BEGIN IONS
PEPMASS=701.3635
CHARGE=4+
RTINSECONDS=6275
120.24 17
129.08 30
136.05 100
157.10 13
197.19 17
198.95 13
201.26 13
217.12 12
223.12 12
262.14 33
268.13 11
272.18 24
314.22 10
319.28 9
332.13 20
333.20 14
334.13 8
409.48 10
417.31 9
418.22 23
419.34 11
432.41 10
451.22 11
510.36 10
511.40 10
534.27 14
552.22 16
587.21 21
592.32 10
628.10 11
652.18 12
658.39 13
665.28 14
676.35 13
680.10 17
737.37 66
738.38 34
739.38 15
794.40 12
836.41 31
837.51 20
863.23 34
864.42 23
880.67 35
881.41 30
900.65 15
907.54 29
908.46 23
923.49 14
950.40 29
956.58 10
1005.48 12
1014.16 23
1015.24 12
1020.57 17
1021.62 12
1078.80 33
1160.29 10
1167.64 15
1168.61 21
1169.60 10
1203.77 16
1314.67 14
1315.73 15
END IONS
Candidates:
1) AHQNTLESYPSFLFFLAVGGLTHPR: 99%
Molecular formula: C131H192N34O35 | Precursor mass error: -1.4 ppm | Explained intensity: 42% | Bond coverage: 13 of 24 | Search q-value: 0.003 | Source protein: Glutathione S-transferase 3, mitochondrial (mgst3.L, Q5PQ49) | Species: Xenopus laevis | Measured neutral mass: 2801.425 Da | Order taken from the database: A1-N4, P10-F14, G19-L21, T22-H23, P24-R25
Explained peaks:
imm(Y) 136.05
y7 737.37
y7 isotope 738.38
y8 836.41
b8 881.41
y9 907.54
y2 272.18
y16 3+ 587.21
y8 isotope 837.51
y10 1020.57
b5 552.22
y11 1167.64
y12 or b24 2+ 1314.67
b5-H2O 534.27
b6 665.28
y1-H2O 157.10
y10 isotope 1021.62
b7 794.40
y18 2+ 1005.48
b4 451.22
y4 510.36

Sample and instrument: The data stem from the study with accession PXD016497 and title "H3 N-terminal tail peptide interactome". Sample: Xenopus laevis. Sample details: material: egg extract; extract: biotinylated H3.3 N-terminal tail peptide pull-down, streptavidin beads. The digest was prepared with trypsin. MS instrument: Orbitrap Fusion | fragmentation: HCD. Fragment masses are of low resolution, good to about 0.5 m/z.